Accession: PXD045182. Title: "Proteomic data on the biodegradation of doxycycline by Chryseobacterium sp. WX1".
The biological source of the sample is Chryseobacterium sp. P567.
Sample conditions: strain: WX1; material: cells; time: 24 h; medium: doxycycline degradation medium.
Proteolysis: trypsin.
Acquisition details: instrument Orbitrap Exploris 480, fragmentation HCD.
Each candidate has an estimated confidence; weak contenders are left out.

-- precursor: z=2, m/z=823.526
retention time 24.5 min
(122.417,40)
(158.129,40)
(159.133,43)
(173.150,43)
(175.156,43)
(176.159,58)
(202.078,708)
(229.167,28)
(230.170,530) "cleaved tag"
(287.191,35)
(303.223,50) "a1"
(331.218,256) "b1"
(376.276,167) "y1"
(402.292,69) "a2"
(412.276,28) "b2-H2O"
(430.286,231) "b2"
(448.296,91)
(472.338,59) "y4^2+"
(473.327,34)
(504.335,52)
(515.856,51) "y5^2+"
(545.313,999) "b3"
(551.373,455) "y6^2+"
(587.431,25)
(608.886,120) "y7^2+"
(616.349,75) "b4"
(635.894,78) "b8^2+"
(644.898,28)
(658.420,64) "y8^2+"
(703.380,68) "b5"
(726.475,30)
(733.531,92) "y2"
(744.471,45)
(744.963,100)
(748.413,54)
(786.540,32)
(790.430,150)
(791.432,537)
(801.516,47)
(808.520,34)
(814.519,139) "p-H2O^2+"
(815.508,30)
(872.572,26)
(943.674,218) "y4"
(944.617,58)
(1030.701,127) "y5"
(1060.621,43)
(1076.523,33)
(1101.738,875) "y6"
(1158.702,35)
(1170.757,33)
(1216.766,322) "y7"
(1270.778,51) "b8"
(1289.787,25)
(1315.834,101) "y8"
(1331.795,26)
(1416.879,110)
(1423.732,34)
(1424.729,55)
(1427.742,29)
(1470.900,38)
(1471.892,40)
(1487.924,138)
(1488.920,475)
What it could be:
#1 (tmt)-TVN(deam)ASPLK(tmt)K(tmt): 0.99
Calculated monoisotopic mass: 1645.0383 Da; Explained intensity: 60%; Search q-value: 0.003; Source protein: PorT family protein (EU348_10875, A0A411DMS7); Neutral mass: 1645.037 Da